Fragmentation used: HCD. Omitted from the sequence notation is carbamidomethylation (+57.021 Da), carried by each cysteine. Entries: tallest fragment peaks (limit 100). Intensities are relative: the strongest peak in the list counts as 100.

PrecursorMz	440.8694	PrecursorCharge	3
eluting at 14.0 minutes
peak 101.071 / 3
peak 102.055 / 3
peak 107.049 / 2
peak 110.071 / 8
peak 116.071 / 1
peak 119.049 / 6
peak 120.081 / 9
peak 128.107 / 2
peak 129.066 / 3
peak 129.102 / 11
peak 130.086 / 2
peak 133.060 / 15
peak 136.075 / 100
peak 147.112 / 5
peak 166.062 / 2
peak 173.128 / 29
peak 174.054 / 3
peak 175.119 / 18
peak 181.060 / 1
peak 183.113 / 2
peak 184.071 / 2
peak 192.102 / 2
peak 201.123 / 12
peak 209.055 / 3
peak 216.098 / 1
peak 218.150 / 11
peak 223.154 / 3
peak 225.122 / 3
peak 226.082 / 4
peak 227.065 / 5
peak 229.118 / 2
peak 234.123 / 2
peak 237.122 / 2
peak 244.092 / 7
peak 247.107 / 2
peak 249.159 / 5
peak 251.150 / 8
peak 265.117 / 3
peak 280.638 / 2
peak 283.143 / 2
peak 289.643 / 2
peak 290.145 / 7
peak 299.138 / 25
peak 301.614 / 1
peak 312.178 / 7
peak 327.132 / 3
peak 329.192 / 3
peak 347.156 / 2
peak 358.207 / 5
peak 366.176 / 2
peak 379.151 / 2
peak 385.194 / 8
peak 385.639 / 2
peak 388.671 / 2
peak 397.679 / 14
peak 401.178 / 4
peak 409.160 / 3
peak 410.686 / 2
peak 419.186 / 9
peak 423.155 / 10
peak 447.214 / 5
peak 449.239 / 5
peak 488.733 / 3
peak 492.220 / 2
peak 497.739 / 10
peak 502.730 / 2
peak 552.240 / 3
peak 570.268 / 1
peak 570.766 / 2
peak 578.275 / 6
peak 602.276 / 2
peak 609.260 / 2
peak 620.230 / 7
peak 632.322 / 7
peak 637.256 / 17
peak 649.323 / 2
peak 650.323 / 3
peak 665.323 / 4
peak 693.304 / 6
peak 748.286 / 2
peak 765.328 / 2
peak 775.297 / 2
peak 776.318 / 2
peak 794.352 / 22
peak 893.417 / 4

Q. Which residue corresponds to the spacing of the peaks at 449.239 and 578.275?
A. The gap comes to 129.036. The residue that fits is glutamate (E), residue mass 129.043.

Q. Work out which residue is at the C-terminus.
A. It is arginine (R).

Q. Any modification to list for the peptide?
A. Modifications to report: none.

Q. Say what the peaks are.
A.
175.12  y1 +R
312.18  y2 +H
449.24  y3 +H
225.12  y3++
578.28  y4 +E
289.64  y4++
693.30  y5 +D
347.16  y5++
794.35  y6 +T
397.68  y6++
893.42  y7 +V
447.21  y7++
497.74  y8++ +T
327.13  b2 +YY
280.64  y4-H2O++
388.67  y6-H2O++
488.73  y8-H2O++
570.27  y9-H2O++
299.14  a2
173.13  int TV-CO
183.11  int TV-H2O
201.12  int TV
237.12  int YT-CO
247.11  int YT-H2O
265.12  int YT
102.06  imm(E)
110.07  imm(H)
136.08  imm(Y)

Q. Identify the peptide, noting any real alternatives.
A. YYTVTDEHHR (confidence 99%)

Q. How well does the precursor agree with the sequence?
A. From the calculated m/z, 440.8704, an error of -2.3 ppm follows.

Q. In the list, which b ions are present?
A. b2.

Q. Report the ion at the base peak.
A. The m/z 136.075 peak is imm(Y), meaning the immonium ion of tyrosine.

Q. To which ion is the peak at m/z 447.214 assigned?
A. The m/z 447.214 peak is y7++, meaning the last 7 residues (VTDEHHR), charge 2+.